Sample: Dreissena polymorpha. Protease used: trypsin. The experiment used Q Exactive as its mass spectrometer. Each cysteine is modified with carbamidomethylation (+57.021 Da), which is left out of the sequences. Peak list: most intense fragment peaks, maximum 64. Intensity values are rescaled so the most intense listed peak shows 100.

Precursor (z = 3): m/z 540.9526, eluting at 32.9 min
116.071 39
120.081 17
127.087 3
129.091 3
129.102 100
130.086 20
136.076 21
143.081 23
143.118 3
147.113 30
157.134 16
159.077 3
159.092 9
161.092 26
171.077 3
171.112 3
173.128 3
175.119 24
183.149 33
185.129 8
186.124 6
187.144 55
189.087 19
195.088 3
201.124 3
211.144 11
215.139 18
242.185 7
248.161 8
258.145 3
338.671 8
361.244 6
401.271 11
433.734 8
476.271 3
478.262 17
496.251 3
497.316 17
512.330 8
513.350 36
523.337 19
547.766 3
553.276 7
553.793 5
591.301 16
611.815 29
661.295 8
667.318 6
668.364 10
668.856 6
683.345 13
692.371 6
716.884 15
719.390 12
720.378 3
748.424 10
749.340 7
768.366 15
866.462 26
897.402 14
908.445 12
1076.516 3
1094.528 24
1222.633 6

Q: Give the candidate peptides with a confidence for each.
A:
* STPIKWCSGKDLTK (firm, 99%)

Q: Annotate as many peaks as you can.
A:
- y_2-NH3++, 116.071
- y_1-H2O, 129.102
- y_1-NH3, 130.086
- y_1, 147.113
- W immonium, 159.092
- a_2, 161.092
- b_2-H2O, 171.077
- b_2, 189.087
- y_2, 248.161
- a_3, 258.145
- y_3, 361.244
- y_4, 476.271
- y_12+++, 478.262
- y_9++, 547.766
- y_10++, 611.815
- y_11++, 668.364
- y_12++, 716.884
- y_7, 748.424
- y_8, 908.445
- y_9-H2O, 1076.516
- y_9, 1094.528
- y_10, 1222.633